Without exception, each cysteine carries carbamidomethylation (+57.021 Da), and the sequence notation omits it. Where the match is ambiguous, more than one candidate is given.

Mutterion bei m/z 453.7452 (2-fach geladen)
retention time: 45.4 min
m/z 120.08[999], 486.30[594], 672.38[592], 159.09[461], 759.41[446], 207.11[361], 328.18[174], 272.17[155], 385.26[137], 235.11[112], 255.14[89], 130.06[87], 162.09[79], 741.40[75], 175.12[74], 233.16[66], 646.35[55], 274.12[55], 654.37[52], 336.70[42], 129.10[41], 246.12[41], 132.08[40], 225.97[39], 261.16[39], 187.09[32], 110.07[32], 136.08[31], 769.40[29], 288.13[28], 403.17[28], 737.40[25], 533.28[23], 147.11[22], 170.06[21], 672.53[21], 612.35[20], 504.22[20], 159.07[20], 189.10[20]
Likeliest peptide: FSWTIPR
Match confidence: 99%
Not ruled out: none found
Modifications: none
Chemical formula: C44H63N11O10
Monoisotopic mass: 905.4759 Da
Error: -0.1 ppm
Bond coverage: 6 of 6
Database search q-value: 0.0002
Order taken from the database: none
Assignments: 120.08 F immonium, 159.09 W immonium, 175.12 y1+, 207.11 a2+, 235.11 b2+, 246.12 int(SW-CO), 255.14 y2-NH3+, 272.17 y2+, 274.12 int(SW), 288.13 int(WT), 328.18 y5-NH3++, 336.70 y5++, 385.26 y3+, 403.17 b3-H2O+, 486.30 y4+, 504.22 b4-H2O+, 654.37 y5-H2O+, 672.38 y5+, 741.40 y6-H2O+, 759.41 y6+

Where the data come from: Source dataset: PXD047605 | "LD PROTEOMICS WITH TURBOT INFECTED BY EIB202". This sample is of Scophthalmus maximus origin. The sample: material: liver lipid droplets; time: 48 hours post-injection; treatment: PBS injection (control). The protease used was trypsin. The instrument in this experiment was Q Exactive HF; ions were fragmented by HCD.